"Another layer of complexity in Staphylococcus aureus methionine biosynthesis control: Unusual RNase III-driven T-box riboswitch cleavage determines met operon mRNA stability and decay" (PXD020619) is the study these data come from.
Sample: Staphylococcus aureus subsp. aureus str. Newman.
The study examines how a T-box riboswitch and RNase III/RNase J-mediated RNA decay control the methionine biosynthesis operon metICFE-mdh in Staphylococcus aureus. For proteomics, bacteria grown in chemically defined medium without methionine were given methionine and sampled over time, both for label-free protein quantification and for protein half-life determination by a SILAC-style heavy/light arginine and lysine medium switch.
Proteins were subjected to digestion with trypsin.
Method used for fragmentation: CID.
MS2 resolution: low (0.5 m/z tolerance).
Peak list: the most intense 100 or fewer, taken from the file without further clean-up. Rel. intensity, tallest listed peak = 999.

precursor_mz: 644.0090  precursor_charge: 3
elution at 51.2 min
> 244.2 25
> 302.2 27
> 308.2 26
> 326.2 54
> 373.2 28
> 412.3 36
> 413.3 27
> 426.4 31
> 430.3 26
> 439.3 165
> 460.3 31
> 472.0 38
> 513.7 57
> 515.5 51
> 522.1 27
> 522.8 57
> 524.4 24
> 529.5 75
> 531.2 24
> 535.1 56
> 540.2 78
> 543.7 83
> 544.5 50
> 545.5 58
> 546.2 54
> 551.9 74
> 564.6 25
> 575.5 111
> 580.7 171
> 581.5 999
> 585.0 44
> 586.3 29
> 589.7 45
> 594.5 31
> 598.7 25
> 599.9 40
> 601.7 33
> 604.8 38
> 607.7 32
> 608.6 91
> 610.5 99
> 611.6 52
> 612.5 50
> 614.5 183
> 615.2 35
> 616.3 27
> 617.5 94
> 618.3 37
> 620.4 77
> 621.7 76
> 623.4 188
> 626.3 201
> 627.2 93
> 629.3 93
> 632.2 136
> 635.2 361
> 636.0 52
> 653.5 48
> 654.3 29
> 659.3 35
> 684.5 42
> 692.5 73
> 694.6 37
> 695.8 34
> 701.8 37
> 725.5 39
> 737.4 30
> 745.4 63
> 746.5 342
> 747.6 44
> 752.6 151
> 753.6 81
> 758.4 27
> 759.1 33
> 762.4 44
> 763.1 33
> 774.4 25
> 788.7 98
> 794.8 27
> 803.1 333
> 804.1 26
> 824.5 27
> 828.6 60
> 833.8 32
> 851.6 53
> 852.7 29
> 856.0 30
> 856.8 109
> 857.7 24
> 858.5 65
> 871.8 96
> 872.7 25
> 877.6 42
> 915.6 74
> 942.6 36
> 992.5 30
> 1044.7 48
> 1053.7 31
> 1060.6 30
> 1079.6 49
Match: TSHITIVVSDGK(+8)EEAK(+8)EA, confident, 99%
Mods: a heavy SILAC label on K12 and a heavy SILAC label on K16
Monoisotopic mass: 1929.0026 Da
Mass error: +1.3 ppm
Precursor neutral mass: 1929.005 Da
Order not shown by the fragments: T5-I6, G11-K12, E13-A15
Interpreted peaks: 326.2 b3; 439.3 b4; 581.5 y16(3+); 610.5 y17(3+); 614.5 b17(3+); 653.5 b6; 684.5 y6; 746.5 y14(2+); 752.6 b7; 753.6 b7 M+1; 788.7 b15(2+); 803.1 y15(2+); 851.6 b8; 852.7 b8 M+1; 856.8 b16(2+); 871.8 y16(2+); 877.6 y8; 992.5 y9; 1053.7 b10; 1079.6 y10